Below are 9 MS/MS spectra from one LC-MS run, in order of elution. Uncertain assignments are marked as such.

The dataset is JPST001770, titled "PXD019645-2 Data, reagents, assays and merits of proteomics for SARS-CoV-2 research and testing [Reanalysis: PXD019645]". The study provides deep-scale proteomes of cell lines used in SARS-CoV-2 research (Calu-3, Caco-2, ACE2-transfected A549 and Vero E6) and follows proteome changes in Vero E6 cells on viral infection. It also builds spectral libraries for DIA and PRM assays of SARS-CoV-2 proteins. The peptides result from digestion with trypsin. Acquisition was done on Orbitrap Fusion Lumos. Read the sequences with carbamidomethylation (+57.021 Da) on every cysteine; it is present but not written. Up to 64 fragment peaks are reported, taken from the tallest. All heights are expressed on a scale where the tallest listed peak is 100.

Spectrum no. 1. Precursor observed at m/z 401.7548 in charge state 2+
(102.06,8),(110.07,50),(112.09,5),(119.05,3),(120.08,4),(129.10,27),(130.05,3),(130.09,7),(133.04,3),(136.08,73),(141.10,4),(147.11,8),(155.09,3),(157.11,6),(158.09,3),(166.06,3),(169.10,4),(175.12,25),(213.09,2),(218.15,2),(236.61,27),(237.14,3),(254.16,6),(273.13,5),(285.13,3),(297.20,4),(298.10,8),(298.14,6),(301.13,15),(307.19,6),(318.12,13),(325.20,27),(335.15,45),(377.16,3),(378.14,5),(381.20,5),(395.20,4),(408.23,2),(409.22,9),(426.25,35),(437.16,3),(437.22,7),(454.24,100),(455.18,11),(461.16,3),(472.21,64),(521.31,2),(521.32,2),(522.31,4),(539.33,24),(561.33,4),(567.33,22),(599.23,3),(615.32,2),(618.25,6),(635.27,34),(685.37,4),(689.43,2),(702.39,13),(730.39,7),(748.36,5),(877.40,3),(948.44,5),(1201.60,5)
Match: unassigned

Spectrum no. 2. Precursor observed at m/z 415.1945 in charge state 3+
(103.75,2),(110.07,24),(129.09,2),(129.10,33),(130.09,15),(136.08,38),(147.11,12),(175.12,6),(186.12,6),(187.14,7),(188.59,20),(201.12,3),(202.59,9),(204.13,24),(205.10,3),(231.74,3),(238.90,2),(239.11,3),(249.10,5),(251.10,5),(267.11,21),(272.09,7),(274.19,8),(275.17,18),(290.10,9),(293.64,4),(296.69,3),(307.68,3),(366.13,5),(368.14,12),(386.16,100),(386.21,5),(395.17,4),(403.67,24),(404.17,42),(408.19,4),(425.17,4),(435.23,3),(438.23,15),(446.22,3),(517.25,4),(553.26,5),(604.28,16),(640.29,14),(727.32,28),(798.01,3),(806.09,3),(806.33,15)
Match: no confident match

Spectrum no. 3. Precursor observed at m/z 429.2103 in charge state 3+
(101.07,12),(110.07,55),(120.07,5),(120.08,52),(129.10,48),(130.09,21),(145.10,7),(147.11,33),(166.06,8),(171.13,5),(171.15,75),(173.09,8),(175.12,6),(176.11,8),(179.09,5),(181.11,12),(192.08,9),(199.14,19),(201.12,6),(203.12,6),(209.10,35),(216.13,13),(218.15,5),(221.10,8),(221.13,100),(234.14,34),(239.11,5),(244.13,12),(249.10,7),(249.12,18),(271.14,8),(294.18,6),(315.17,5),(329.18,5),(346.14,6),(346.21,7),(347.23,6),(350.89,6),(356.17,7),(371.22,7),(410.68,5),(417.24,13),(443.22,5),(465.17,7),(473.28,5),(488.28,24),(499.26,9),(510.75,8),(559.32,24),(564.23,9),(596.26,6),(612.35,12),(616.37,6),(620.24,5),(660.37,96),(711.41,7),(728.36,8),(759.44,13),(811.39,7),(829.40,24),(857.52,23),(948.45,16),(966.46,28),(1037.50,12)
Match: unidentified

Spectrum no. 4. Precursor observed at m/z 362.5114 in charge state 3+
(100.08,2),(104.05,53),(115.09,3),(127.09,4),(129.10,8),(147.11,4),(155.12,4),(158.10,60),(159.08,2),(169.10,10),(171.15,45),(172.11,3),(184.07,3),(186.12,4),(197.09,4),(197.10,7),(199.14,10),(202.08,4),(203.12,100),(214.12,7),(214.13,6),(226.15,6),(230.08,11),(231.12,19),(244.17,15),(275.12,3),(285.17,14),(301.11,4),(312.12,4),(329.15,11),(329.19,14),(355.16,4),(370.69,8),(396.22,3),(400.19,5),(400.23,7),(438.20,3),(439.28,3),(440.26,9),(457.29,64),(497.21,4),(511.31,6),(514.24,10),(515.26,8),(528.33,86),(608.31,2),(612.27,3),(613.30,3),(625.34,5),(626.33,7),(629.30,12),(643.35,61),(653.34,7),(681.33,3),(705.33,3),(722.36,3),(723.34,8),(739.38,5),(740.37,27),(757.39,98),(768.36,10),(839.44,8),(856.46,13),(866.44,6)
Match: no reliable match

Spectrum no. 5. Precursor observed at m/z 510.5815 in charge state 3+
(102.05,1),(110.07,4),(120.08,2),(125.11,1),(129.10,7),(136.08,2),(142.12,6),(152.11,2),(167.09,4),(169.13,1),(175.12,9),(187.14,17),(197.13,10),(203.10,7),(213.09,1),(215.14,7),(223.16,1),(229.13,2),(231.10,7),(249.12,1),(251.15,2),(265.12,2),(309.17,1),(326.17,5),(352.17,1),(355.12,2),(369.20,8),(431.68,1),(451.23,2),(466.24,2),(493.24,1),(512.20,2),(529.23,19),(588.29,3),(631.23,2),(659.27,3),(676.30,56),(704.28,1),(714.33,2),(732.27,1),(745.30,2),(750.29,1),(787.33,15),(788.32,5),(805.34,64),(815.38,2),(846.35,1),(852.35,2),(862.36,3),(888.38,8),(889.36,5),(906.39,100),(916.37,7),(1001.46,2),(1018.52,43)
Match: unknown

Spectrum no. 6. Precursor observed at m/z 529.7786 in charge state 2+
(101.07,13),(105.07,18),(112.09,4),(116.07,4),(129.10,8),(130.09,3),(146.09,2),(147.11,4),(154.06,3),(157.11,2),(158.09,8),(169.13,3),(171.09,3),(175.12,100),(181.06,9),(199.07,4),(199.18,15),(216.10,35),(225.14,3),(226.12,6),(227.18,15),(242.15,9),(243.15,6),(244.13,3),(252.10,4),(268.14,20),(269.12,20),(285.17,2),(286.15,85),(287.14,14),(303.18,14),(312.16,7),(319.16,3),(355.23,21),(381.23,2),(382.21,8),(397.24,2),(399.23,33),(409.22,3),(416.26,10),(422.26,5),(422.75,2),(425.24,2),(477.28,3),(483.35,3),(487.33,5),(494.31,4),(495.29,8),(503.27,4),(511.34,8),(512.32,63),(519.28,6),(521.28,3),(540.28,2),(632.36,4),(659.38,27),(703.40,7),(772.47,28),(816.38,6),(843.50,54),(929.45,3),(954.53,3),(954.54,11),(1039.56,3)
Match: unidentified

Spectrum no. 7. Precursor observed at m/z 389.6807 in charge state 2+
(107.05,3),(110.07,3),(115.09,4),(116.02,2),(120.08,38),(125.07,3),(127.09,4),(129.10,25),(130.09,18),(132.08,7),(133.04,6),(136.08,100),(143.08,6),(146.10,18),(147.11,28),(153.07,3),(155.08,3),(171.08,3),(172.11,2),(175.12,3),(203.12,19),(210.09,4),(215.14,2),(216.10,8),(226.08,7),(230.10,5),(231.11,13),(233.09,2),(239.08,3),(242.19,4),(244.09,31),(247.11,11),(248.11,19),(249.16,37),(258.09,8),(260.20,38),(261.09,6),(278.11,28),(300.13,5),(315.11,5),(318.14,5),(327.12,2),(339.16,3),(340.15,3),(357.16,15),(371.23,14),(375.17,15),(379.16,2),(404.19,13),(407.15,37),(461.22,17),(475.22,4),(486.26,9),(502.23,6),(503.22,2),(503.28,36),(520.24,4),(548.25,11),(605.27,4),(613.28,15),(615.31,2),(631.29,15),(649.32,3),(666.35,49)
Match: unknown

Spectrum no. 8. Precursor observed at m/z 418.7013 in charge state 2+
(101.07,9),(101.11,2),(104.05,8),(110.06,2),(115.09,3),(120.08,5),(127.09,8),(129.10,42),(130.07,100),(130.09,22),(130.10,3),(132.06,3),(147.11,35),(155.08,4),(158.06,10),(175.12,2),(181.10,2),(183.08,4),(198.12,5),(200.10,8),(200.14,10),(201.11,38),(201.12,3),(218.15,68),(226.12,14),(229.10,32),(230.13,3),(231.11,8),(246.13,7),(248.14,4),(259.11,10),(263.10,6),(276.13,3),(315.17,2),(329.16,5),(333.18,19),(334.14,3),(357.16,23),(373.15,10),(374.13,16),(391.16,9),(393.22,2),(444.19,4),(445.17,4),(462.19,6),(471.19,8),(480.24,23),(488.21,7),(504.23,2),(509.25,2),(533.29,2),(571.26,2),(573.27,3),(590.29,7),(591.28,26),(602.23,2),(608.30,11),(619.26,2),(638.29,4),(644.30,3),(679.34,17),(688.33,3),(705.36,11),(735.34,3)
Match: not identified

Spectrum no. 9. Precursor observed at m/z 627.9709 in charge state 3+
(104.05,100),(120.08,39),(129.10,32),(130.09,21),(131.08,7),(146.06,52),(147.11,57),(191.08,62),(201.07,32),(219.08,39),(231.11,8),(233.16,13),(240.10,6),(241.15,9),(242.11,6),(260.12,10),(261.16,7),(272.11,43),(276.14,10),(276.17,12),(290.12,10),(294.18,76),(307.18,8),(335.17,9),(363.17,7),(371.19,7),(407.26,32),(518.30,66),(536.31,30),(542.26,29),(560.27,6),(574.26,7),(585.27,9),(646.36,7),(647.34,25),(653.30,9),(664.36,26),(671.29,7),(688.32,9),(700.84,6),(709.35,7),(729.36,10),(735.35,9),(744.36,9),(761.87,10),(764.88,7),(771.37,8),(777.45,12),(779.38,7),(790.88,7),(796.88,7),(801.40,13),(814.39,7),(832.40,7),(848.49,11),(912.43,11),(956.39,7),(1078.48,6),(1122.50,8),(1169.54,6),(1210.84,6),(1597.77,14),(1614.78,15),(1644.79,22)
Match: no peptide assigned